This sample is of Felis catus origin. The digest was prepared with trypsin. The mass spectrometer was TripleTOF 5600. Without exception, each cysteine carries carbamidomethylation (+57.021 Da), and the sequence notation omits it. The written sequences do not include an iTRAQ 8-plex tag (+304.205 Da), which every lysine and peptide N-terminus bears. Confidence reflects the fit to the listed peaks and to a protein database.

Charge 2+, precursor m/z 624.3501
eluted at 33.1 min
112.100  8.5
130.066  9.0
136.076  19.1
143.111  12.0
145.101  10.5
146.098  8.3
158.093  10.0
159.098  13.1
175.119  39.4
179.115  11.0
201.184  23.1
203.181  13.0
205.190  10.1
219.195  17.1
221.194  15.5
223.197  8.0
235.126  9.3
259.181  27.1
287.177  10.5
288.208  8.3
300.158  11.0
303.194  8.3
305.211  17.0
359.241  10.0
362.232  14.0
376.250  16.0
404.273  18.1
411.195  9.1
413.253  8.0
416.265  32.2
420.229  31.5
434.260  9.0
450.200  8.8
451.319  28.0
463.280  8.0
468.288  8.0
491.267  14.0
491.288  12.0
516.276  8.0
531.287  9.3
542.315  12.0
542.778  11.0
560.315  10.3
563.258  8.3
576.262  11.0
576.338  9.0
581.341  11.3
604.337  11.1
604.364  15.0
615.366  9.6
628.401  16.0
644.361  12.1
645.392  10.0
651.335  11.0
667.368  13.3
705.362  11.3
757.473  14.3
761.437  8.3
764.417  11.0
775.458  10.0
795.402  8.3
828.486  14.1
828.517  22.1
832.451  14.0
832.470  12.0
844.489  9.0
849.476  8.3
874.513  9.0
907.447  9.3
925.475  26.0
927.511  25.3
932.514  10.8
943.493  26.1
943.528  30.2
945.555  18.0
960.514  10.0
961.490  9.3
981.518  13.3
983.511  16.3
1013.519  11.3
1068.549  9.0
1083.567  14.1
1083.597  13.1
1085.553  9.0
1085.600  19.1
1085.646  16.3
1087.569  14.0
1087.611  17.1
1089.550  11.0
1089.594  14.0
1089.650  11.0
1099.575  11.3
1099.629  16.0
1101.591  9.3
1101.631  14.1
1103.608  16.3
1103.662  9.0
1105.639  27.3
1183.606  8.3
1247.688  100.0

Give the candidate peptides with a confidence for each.
DALLDQIR
ID confidence: 99%

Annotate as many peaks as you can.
{"175.12": "y1", "288.21": "y2", "416.27": "y3", "531.29": "y4", "644.36": "y5", "828.49": "y7", "491.27": "b2", "604.36": "b3", "832.47": "b5", "960.51": "b6", "158.09": "y1-NH3", "943.49": "b6-NH3", "463.28": "a2", "615.37": "precursor-H2O^2+", "305.21": "intact tag"}